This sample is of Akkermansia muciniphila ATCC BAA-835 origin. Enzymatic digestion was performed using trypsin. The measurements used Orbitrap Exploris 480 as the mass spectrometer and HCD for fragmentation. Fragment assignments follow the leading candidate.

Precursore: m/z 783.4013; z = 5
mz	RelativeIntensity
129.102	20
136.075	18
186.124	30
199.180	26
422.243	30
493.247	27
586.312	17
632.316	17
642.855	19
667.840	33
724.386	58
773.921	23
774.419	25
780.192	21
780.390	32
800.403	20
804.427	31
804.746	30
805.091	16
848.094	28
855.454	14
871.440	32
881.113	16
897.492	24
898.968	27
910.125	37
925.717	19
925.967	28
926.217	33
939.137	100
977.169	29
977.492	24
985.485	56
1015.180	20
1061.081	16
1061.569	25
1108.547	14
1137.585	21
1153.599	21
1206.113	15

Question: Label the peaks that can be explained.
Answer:
| m/z | ion |
|---|---|
| 422.243 | y7++ |
| 586.312 | y10++ |
| 642.855 | y11++ |
| 724.386 | y12++ |
| 773.921 | y13++ |
| 855.454 | y14++ |
| 898.968 | y15++ |
| 1137.585 | y19++ |
| 1206.113 | y20++ |
| 848.094 | y21+++ |
| 881.113 | y22+++ |
| 910.125 | y23+++ |
| 939.137 | y24+++ |
| 632.316 | b5 |
| 800.403 | b7 |
| 871.440 | b8 |
| 985.485 | b9 |
| 493.247 | b9++ |
| 1153.599 | y10-H2O |
| 186.124 | a2 |
| 136.075 | imm. Y |
| 774.419 | y13++ 13C |

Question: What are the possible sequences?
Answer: NVDRFPAANISSVMHDAYKSYVYIVNDQGVVERR
P(correct): 90%

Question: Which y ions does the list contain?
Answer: y7, y10, y11, y12, y13, y14, y15, y19, y20, y21, y22, y23 and y24.

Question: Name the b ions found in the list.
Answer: b5, b7, b8 and b9.

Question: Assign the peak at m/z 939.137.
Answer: The signal at m/z 939.137 is annotated y24+++: the last 24 residues (SSVMHDAYKSYVYIVNDQGVVERR), charge 3+.

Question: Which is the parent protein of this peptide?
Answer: Efflux transporter, RND family, MFP subunit (Amuc_2029, B2UP68), residues 299 to 332.